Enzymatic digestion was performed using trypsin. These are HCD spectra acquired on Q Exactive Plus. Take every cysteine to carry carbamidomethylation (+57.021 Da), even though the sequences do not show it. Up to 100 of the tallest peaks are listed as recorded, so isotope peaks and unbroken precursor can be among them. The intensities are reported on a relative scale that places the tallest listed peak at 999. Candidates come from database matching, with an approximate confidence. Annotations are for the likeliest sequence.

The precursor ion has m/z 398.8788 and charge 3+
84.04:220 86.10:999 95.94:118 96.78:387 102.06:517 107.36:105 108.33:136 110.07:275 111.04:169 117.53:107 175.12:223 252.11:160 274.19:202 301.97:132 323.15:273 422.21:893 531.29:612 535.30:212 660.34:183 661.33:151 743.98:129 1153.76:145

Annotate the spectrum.
175.12 → y1
274.19 → y2
531.29 → y5
660.34 → y6
252.11 → b2
323.15 → b3
422.21 → b4
535.30 → b5
84.04 → Imm-E-18
86.10 → Imm-L/I
102.06 → Imm-E
110.07 → Imm-H

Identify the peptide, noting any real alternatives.
- HNAVIEGAEVR (secure)